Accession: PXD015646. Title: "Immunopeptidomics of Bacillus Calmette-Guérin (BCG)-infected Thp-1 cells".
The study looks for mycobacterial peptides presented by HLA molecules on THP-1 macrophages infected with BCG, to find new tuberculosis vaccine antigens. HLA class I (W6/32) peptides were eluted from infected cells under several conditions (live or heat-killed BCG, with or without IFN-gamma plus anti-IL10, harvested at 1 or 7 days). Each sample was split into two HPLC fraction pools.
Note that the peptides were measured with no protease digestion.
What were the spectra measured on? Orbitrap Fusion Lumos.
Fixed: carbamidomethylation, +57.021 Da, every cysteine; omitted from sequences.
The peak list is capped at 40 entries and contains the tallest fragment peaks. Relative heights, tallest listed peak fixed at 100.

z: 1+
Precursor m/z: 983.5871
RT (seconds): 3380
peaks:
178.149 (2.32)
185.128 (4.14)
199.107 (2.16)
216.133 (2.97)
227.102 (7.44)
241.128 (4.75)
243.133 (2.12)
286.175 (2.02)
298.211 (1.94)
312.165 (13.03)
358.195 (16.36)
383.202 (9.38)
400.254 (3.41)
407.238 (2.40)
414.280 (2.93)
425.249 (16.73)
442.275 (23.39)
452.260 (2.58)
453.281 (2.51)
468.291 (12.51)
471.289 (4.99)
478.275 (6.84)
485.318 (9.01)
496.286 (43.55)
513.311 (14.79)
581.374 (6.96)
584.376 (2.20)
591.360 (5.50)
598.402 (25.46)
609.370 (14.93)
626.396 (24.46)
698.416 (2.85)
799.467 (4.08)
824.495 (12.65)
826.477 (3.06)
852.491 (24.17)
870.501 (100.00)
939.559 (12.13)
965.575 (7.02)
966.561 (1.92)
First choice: LATRAIPEL
Certainty: 60%
Other candidates: LATRALPEL (confidence 40%)
Mass alone cannot separate the I and L versions.
Observed mass: 982.580 Da
Fragment matches (first sequence): 185.128 is b2; 199.107 is internal PE-CO; 227.102 is internal PE; 243.133 is y2-H2O; 286.175 is b3; 358.195 is y3; 414.280 is a4; 425.249 is b4-NH3; 442.275 is b4; 485.318 is a5; 496.286 is b5-NH3; 513.311 is b5; 598.402 is a6; 609.370 is b6-NH3; 626.396 is b6; 698.416 is y6; 799.467 is y7; 824.495 is a8; 852.491 is b8; 870.501 is y8; 965.575 is p-H2O; 966.561 is p-NH3